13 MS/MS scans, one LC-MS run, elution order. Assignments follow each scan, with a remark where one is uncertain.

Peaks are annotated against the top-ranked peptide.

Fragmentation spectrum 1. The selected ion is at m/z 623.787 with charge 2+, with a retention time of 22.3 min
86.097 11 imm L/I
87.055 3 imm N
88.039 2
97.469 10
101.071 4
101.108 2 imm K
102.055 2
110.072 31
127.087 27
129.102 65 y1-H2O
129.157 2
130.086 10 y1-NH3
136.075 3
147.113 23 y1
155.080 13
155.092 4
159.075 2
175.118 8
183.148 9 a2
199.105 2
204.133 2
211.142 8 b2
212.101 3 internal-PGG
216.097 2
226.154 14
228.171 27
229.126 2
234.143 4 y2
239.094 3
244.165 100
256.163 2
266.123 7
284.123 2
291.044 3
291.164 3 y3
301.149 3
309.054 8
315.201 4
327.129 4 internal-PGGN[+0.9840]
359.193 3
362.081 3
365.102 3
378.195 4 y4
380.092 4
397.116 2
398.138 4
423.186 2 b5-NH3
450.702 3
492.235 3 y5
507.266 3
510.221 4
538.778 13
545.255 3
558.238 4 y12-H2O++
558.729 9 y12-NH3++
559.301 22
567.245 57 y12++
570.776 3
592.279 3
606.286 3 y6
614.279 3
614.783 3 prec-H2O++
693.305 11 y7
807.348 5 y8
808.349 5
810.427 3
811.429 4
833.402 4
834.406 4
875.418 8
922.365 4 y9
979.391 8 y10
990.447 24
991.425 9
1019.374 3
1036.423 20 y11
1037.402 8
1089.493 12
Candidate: LPGGN[+0.9840]NSNNSGSK (medium) / LPGGNN[+0.9840]SNNSGSK (very low)

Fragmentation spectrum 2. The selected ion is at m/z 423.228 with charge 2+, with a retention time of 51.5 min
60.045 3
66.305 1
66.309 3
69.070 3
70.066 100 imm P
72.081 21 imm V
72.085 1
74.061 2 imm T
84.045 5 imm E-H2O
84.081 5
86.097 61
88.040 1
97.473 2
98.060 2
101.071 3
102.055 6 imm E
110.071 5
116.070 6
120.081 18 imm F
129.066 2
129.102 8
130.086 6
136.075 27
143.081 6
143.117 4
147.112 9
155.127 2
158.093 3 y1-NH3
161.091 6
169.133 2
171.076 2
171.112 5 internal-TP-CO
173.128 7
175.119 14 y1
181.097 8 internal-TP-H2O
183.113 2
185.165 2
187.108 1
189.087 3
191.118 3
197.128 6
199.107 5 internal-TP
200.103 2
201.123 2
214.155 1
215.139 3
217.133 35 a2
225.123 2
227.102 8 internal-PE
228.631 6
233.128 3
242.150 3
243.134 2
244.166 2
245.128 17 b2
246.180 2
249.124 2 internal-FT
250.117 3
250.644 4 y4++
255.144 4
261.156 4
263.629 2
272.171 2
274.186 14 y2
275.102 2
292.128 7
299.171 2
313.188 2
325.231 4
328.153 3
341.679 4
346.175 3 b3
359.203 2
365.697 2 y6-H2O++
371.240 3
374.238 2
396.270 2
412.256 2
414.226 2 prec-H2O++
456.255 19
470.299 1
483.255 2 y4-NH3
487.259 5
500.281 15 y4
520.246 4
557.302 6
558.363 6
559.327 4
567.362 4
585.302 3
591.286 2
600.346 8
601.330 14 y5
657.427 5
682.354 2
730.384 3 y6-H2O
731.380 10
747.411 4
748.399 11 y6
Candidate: PFTPEVR (fairly high)

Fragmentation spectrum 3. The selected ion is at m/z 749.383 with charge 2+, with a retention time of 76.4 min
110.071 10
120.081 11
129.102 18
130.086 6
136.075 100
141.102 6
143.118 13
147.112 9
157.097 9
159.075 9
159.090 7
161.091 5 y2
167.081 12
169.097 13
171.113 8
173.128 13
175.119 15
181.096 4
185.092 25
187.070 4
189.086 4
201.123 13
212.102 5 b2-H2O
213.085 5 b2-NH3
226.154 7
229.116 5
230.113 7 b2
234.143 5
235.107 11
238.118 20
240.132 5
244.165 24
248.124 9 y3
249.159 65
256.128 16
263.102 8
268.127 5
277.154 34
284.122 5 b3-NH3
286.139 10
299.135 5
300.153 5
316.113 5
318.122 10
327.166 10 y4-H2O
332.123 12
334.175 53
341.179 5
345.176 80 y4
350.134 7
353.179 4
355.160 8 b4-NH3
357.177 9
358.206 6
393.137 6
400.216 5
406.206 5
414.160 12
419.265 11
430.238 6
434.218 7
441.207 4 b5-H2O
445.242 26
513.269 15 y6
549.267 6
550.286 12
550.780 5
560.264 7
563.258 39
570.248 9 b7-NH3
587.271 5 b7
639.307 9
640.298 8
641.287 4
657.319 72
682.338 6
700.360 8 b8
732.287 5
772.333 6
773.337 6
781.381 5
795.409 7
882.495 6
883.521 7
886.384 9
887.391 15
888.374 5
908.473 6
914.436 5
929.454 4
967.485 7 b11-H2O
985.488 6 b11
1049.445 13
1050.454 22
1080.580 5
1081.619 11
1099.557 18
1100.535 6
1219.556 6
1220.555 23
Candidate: QTAASAGLVDAPAPSAA (fairly high)

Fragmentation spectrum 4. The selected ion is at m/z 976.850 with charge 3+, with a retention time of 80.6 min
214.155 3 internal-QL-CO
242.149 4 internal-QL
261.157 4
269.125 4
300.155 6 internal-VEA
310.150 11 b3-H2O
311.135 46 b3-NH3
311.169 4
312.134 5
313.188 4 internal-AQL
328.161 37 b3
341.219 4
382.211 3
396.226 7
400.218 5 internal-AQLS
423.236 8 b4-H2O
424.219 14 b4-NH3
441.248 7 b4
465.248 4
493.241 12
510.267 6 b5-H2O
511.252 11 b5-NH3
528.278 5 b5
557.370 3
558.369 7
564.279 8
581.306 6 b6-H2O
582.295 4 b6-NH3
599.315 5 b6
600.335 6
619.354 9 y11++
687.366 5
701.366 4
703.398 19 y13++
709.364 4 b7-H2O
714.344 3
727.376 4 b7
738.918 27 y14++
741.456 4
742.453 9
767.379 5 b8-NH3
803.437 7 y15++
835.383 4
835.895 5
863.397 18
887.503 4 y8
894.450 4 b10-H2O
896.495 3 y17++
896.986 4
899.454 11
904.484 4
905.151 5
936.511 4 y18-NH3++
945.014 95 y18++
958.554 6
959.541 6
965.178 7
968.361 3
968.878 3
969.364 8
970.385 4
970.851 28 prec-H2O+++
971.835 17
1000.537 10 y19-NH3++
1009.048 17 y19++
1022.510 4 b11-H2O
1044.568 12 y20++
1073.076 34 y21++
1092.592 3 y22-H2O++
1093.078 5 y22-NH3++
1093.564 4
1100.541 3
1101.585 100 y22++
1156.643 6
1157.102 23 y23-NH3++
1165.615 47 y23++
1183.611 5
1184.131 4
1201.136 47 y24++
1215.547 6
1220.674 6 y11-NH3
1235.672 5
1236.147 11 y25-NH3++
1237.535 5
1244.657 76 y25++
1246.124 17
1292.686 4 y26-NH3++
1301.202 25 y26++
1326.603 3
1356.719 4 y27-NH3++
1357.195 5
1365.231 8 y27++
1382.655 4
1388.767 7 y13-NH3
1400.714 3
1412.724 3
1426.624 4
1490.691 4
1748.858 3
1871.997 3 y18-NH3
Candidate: QAQLSAQGGAQPSVEAPAPPRPTATQLTR (high)

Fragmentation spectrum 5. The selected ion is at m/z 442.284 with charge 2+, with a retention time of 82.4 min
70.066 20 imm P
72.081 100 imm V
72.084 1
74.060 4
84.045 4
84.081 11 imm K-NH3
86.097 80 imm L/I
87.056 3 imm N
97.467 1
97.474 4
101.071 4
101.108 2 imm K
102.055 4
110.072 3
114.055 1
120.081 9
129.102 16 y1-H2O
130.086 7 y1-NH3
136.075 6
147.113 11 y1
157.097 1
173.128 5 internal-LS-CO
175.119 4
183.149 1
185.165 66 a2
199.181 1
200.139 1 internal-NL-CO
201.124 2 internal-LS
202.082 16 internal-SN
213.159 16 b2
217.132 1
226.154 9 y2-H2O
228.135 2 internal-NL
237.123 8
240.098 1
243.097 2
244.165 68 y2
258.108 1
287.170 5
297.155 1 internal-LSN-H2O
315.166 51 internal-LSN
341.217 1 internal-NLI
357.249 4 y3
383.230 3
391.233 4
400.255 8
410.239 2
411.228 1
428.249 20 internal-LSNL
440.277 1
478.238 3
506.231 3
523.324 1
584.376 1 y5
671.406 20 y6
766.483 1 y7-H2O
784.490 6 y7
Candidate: VLSNLIPK (high)

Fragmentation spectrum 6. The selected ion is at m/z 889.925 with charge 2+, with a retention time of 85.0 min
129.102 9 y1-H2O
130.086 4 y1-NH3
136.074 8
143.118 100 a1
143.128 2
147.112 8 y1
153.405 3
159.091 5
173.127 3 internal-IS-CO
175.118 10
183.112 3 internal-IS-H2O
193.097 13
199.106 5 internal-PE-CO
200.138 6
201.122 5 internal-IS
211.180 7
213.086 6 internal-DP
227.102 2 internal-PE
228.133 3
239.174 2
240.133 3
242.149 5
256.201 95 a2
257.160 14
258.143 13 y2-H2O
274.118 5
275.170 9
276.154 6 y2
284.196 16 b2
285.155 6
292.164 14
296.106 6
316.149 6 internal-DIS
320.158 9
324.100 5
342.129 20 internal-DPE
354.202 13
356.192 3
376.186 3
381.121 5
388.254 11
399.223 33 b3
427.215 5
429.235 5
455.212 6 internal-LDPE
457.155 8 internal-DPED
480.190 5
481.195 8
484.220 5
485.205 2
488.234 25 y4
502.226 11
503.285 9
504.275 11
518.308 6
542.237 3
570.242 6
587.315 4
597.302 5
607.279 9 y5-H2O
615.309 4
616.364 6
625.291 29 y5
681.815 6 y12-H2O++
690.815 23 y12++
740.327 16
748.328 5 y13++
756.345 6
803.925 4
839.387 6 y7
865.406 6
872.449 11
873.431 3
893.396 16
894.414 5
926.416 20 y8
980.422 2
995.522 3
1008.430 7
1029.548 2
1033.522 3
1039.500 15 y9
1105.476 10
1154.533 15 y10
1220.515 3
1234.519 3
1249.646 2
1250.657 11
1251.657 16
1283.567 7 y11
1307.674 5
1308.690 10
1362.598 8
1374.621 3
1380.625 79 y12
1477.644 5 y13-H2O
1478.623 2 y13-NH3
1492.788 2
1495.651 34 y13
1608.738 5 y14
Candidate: [+57.0215]-LLDPEDISVDHPDEK (medium)

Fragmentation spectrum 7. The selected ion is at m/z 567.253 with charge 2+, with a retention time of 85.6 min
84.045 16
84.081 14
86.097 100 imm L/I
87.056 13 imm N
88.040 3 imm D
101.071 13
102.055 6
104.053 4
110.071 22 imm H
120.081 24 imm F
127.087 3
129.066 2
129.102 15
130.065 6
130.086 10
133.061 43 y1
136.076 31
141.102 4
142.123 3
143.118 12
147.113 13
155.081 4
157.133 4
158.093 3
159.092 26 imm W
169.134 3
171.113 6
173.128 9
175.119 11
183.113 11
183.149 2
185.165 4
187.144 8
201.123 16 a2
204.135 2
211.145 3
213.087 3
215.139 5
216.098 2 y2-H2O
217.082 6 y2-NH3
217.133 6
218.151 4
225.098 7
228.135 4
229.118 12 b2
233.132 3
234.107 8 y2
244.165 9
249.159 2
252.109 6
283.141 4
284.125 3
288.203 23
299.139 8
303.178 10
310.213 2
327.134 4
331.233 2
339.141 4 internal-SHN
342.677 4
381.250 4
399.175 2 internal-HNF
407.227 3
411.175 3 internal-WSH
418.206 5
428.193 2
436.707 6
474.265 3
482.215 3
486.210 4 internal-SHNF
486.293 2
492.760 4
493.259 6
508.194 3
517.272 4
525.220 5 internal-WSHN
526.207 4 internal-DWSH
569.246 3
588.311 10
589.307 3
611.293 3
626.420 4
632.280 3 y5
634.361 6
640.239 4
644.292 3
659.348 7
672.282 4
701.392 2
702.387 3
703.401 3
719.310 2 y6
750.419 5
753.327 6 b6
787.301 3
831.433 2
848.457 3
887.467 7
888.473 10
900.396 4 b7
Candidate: LDWSHNFTN (medium)

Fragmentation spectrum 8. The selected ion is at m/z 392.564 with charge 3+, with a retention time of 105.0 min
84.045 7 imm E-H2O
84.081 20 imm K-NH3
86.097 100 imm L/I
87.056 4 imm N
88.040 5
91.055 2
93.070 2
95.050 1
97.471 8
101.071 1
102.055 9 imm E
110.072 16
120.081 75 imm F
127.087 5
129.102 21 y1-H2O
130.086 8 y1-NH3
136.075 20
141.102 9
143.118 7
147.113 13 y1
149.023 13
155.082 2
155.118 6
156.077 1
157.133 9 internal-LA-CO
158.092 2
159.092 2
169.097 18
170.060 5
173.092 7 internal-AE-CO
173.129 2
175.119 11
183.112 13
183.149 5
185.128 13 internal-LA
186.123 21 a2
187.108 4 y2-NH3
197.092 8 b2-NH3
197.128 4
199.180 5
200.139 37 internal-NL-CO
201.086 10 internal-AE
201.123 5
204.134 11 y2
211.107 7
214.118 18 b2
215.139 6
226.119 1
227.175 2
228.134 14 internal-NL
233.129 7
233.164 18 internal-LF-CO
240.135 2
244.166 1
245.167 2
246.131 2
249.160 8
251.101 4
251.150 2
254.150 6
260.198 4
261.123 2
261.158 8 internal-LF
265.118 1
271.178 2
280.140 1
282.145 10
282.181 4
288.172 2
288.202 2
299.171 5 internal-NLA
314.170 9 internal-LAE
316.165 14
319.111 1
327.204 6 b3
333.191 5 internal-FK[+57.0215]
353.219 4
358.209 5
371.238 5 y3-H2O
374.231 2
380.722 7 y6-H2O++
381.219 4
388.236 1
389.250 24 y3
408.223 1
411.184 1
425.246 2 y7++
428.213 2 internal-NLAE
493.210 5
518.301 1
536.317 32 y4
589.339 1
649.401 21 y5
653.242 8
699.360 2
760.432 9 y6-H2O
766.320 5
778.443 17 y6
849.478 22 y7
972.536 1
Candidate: VNLAELFK[+57.0215]GK (medium)

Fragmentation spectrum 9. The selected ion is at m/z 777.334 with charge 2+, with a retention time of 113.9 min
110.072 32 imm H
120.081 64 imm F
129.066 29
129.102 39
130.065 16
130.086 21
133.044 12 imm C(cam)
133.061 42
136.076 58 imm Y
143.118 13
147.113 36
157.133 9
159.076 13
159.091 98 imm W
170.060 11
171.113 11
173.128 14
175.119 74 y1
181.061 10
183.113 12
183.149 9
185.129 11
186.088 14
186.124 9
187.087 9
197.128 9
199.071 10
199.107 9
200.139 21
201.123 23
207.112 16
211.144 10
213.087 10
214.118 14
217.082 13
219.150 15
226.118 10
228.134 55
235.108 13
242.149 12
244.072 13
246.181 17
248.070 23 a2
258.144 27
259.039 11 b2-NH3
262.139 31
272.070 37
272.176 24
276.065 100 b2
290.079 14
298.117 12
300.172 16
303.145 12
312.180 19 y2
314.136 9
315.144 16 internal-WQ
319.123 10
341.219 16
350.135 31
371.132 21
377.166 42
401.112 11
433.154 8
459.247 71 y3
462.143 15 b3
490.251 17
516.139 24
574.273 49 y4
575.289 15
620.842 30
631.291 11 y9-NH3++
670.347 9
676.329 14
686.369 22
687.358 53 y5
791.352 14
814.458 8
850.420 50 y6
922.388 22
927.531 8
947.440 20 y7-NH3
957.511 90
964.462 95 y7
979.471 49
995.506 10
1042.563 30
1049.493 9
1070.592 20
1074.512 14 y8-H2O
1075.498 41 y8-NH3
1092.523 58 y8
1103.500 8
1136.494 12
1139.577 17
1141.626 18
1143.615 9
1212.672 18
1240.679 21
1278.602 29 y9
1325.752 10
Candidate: N[+0.9840]C[+57.0215]WQNYLDFHR (high)

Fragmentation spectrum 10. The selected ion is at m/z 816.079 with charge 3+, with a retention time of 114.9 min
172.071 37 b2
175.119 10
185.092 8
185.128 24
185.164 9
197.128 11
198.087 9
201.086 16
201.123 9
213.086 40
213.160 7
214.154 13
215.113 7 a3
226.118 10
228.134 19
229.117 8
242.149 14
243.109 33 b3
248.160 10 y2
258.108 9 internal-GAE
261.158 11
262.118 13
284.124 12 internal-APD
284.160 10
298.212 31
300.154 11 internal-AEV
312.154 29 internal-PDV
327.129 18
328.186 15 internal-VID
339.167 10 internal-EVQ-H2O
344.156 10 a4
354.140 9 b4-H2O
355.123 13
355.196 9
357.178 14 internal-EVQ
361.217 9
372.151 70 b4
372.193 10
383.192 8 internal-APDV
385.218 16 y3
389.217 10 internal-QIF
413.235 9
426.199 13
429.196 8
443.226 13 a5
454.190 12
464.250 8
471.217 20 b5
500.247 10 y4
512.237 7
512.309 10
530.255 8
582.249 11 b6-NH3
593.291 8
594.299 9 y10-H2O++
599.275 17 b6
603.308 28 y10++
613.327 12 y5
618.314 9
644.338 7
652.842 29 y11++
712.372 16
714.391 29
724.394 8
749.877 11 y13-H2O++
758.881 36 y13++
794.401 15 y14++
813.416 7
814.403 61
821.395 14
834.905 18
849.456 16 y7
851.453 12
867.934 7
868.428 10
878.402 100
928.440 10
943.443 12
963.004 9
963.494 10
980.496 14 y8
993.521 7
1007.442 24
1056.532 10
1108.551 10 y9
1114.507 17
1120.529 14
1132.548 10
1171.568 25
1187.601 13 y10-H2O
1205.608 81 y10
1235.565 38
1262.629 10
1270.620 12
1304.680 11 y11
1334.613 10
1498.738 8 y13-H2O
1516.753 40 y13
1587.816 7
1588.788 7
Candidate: [+57.0215]-GGAEVQIFAPDVPQMHVIDHTK (medium)

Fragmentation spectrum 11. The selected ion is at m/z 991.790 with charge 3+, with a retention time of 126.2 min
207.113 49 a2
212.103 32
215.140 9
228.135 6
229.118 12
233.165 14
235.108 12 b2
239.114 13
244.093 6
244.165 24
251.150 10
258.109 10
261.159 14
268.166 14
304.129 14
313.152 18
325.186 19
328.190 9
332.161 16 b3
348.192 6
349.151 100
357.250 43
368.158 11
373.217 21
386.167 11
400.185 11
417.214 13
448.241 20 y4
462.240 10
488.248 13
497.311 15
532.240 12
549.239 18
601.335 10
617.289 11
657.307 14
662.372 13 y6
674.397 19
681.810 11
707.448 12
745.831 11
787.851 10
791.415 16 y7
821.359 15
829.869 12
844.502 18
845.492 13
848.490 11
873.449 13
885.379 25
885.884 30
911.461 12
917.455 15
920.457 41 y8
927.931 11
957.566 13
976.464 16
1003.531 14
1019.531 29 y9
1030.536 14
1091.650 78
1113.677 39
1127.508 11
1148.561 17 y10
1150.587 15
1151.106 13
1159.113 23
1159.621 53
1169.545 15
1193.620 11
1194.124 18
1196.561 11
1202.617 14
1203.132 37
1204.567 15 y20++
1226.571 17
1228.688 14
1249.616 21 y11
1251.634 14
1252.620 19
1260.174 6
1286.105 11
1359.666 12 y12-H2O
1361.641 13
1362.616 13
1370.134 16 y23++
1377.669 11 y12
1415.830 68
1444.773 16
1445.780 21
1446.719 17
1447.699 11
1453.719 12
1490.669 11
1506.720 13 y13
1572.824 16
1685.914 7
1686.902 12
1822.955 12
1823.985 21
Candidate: SFPAYYTSH[+57.0215]VQEEQTEVEETIEATK (low) / SFPAYYTSHVQE[+57.0215]EQTEVEETIEATK (very low)

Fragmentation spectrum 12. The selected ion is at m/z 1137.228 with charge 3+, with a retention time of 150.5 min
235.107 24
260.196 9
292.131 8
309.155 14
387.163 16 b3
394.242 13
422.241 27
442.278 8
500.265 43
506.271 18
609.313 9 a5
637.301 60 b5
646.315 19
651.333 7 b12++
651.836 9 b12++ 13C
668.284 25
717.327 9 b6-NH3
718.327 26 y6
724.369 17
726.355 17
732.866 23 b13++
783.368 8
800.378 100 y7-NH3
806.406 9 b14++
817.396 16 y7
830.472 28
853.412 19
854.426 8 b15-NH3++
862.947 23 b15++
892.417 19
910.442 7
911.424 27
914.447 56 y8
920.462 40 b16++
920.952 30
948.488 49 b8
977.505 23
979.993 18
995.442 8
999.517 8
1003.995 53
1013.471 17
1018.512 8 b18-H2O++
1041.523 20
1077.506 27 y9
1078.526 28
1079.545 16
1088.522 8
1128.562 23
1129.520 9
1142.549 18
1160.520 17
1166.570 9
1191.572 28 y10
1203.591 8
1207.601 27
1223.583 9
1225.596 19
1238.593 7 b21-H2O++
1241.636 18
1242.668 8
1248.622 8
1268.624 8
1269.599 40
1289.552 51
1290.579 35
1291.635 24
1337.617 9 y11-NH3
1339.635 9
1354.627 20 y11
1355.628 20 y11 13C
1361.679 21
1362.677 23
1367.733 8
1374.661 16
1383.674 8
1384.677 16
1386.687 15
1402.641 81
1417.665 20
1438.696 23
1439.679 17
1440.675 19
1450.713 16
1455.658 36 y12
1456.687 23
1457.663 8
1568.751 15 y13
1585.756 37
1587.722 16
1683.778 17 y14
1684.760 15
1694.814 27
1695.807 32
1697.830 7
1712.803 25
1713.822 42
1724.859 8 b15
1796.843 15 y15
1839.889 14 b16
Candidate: RDDLHPTLPAGQYFLN[+0.9840]ITYNYPVHSFDGR isolated at M+2 (fairly high)

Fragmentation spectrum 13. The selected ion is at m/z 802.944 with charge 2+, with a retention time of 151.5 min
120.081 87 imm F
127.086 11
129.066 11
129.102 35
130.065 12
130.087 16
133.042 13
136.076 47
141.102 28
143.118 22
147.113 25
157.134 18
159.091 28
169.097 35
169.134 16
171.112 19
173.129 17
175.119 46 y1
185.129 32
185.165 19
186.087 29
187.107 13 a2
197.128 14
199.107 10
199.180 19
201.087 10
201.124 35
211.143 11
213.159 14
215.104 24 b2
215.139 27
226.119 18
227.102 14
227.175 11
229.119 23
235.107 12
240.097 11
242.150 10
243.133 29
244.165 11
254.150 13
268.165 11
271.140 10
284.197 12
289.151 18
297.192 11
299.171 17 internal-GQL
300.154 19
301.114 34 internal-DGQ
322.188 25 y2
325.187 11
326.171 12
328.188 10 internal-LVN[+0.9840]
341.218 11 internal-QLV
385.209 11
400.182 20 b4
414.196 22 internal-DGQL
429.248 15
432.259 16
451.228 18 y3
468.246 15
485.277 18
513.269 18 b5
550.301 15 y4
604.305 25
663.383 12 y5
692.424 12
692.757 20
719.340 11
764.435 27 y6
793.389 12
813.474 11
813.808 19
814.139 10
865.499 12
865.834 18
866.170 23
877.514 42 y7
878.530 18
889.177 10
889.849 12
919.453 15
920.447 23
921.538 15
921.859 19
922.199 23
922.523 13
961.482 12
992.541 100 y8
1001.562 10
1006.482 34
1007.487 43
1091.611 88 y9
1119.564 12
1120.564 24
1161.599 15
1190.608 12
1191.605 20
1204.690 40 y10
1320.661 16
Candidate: VDGQLVN[+0.9840]LTLVEFR isolated at M+1 (fairly high)

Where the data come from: Origin (species): Mus musculus. Sample details: genotype: wild type. The digesting enzyme was trypsin. Precursors were fragmented using HCD; instrument: Q Exactive Plus.